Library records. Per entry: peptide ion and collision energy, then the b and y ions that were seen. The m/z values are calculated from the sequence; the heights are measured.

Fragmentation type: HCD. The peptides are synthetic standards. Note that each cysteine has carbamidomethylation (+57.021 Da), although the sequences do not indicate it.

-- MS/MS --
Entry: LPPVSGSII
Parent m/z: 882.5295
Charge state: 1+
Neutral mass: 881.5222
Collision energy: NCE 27
#  m/z  Abund  ion
1  211.144  310  b2
2  308.197  140  b3
3  407.265  210  b4
4  494.297  150  b5
5  551.319  110  b6
6  638.351  330  b7
7  672.393  290  y7
8  751.435  440  b8
9  769.445  999  y8

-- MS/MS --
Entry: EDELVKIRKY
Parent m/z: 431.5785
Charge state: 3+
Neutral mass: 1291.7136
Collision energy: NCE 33
#  m/z  Abund  ion
1  182.081  848  y1
2  245.077  242  b2
3  310.176  288  y2
4  354.232  500  y5²⁺
5  403.766  515  y6²⁺
6  460.308  242  y7²⁺
7  466.277  257  y3
8  524.829  166  y8²⁺
9  556.327  166  b9²⁺
10  579.361  787  y4
11  582.343  272  y9²⁺
12  707.456  999  y5
13  806.525  303  y6

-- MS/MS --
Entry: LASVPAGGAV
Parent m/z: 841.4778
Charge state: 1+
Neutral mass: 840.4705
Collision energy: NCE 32
#  m/z  Abund  ion
1  185.128  50  b2
2  189.123  10  y2
3  272.160  80  b3
4  303.166  50  y4
5  371.229  20  b4
6  374.203  30  y5
7  471.256  999  y6
8  570.325  40  y7

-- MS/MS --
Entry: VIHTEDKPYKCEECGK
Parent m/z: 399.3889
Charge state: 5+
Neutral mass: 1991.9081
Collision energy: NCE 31
#  m/z  Abund  ion
1  147.113  240  y1
2  175.613  20  b3²⁺
3  204.134  330  y2
4  350.219  80  b3
5  364.165  490  y3
6  390.835  400  y9³⁺
7  391.644  70  y6²⁺
8  433.534  40  y10³⁺
9  455.691  280  y7²⁺
10  471.876  30  y11³⁺
11  493.208  200  y4
12  537.223  270  y8²⁺
13  542.277  60  b9²⁺
14  548.573  120  y13³⁺
15  585.750  999  y9²⁺
16  594.259  280  y14³⁺
17  597.268  50  b14³⁺
18  622.250  250  y5
19  649.797  160  y10²⁺
20  695.336  30  b6
21  707.310  150  y11²⁺
22  771.832  70  y12²⁺
23  782.281  579  y6
24  822.356  60  y13²⁺
25  910.376  320  y7
26  1073.439  130  y8
27  1170.492  130  y9

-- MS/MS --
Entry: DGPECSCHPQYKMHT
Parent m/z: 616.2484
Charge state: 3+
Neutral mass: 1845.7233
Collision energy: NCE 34
#  m/z  Abund  ion
1  120.066  190  y1
2  129.066  60  y2²⁺
3  173.056  260  b2
4  257.124  999  y2
5  270.108  370  b3
6  388.165  230  y3
7  399.151  100  b4
8  452.721  599  y7²⁺
9  516.260  160  y4
10  521.250  170  y8²⁺
11  601.266  110  y9²⁺
12  644.782  370  y10²⁺
13  646.214  70  b6
14  679.323  190  y5
15  724.797  639  y11²⁺
16  730.290  190  b12²⁺
17  789.318  370  y12²⁺
18  807.382  70  y6
19  837.845  110  y13²⁺
20  904.435  529  y7
21  1041.493  40  y8

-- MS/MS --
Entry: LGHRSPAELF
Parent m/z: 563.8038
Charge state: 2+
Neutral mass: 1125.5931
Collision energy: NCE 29
#  m/z  Abund  ion
1  166.086  230  y1
2  171.113  20  b2
3  279.170  210  y2
4  308.172  30  b3
5  324.682  10  b6²⁺
6  360.201  100  b7²⁺
7  408.213  10  y3
8  424.722  999  b8²⁺
9  464.273  40  b4
10  478.751  100  y8²⁺
11  479.250  70  y4
12  481.264  749  b9²⁺
13  507.262  50  y9²⁺
14  551.305  50  b5
15  576.303  20  y5
16  663.335  10  y6
17  719.395  80  b7
18  819.436  30  y7
19  848.437  519  b8
20  961.521  120  b9
21  1013.516  20  y9

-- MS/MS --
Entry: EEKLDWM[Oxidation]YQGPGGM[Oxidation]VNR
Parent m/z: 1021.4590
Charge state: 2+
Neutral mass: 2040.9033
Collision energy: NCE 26
#  m/z  Abund  ion
1  615.298  999  b5
2  746.361  500  y7
3  803.383  999  y8
4  892.416  999  y15²⁺

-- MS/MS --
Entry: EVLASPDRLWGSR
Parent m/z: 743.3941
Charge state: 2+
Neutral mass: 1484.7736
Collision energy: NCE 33
#  m/z  Abund  ion
1  175.119  490  y1
2  229.118  749  b2
3  262.151  30  y2
4  319.172  120  y3
5  342.202  350  b3
6  387.722  999  y6²⁺
7  413.239  80  b4
8  493.762  150  y8²⁺
9  500.271  80  b5
10  505.252  130  y4
11  537.278  160  y9²⁺
12  572.797  90  y10²⁺
13  618.336  200  y5
14  629.339  170  y11²⁺
15  678.873  360  y12²⁺
16  712.351  90  b7
17  774.437  200  y6
18  868.452  60  b8
19  986.517  20  y8
20  1144.586  30  y10
21  1167.616  30  b10
22  1224.637  30  b11
23  1311.669  100  b12